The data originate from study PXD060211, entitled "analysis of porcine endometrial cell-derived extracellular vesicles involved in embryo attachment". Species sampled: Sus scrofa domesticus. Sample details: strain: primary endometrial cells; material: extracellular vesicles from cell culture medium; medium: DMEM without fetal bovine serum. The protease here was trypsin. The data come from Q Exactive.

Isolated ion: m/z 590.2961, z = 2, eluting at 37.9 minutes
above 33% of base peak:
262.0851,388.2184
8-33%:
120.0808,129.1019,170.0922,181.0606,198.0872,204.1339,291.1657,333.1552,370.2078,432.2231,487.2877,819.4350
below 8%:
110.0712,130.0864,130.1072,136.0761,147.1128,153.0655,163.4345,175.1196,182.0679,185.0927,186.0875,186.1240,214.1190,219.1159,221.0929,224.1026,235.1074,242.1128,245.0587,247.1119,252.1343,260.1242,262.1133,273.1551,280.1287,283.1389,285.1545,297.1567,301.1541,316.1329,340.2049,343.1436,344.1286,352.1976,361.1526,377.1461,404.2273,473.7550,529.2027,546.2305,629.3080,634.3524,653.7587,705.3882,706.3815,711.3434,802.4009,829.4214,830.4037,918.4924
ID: NM(+15.99)VNAFVPSGK (almost certain, 99%)
Modified residues: oxidation on M2
Formula: C51H82N14O16S
Calculated mass: 1178.5754 Da
Matched intensity: 76%
Backbone bonds with an ion: 9 of 10
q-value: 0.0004
Observed mass: 1178.578 Da
Order taken from the database: N1-M2
Assignments: 120.0808 = imm. F, 129.1019 = y1-H2O, 130.0864 = y1-NH3, 130.1072 = y1-H2O isotope, 147.1128 = y1, 185.0927 = int(PS), 186.0875 = int(NA), 186.1240 = y2-H2O, 198.0872 = b2-CH4SO, 204.1339 = y2, 214.1190 = int(VN), 219.1159 = int(M(+15.99)V-CO), 224.1026 = int(PSG-H2O), 242.1128 = int(PSG), 245.0587 = b2-NH3, 247.1119 = int(M(+15.99)V), 262.0851 = b2, 273.1551 = y3-H2O, 285.1545 = int(VNA), 291.1657 = y3, 297.1567 = b3-CH4SO, 333.1552 = a3, 343.1436 = b3-H2O, 344.1286 = b3-NH3, 361.1526 = b3, 370.2078 = y4-H2O, 388.2184 = y4, 432.2231 = int(VNAF), 487.2877 = y5, 529.2027 = b5-NH3, 546.2305 = b5, 634.3524 = y6, 705.3882 = y7, 802.4009 = y8-NH3, 819.4350 = y8, 918.4924 = y9